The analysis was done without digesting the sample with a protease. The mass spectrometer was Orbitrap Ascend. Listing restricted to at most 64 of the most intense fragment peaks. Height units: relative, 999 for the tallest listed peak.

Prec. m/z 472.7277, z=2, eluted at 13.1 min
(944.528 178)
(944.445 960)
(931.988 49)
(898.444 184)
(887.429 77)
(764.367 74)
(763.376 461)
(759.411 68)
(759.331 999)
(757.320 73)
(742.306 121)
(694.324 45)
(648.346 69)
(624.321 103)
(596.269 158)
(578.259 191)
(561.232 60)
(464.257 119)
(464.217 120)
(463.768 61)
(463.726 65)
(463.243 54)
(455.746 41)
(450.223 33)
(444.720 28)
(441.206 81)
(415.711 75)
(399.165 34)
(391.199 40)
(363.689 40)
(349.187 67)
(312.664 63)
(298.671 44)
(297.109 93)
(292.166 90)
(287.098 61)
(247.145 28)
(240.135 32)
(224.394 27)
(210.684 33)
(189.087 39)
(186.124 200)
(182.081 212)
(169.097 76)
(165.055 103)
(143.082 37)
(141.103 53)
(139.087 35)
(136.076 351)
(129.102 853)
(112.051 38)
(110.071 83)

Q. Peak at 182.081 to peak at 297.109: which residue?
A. Gap 115.028: aspartate (D), residue mass 115.027.

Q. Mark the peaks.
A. y1 +Y (182.081); y2 +D (297.109); y5 +KGN (596.269); y6 +Y (759.331); y7 +K (887.429); b2 +GK (186.124); b3 +Y (349.187); b6 +KGN (648.346); b7 +D (763.376); y5-H2O (578.259); y6-NH3 (742.306); b2-NH3 (169.097); p-H2O++ (463.726); p-NH3++ (464.217); p (944.445); internal GND (287.098); internal KY (292.166); imm(Y) (136.076)

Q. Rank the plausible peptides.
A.
#1 GKYKGNDY, 99%

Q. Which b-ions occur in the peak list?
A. b2, b3, b6 and b7.